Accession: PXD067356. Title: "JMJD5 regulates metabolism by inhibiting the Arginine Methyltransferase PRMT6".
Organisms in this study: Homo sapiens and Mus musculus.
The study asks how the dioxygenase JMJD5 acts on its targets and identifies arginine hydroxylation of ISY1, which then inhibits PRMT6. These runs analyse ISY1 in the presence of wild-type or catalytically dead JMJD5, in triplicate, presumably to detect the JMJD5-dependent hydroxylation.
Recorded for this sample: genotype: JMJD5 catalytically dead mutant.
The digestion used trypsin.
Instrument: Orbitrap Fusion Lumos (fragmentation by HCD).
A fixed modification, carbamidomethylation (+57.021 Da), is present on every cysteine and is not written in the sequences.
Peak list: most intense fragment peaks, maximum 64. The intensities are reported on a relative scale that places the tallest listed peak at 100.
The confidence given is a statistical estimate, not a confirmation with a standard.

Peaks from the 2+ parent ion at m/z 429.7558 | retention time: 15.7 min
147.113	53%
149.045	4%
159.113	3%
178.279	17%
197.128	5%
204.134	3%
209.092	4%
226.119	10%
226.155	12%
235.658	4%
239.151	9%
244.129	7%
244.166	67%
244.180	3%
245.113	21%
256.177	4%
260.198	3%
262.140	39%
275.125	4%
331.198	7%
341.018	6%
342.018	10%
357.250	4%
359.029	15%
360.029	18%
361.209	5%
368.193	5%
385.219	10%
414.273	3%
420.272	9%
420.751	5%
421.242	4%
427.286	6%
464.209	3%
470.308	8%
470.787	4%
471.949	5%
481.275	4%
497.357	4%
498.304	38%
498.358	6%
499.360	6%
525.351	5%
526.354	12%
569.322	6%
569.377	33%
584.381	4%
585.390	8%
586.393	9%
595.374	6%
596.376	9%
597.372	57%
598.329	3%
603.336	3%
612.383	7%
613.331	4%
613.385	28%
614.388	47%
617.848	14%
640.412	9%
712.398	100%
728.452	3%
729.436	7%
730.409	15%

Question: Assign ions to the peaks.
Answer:
147.113: y1 +K
262.140: y2 +D
361.209: y3 +V
603.336: y5 +EL
256.177: b2 +VR
385.219: b3 +E
498.304: b4 +L
597.372: b5 +V
712.398: b6 +D
244.129: y2-H2O
245.113: y2-NH3
239.151: b2-NH3
368.193: b3-NH3
481.275: b4-NH3
470.308: a4
569.377: a5
420.751: precursor-H2O²⁺
421.242: precursor-NH3²⁺

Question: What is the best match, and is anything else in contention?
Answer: VRELVDK
ID confidence: 98%

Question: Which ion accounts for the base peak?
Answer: The peak at m/z 712.398 belongs to b6, i.e. the first 6 residues (VRELVD), charge 1+.

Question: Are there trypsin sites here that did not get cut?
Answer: Yes; the enzyme missed 1, after R2.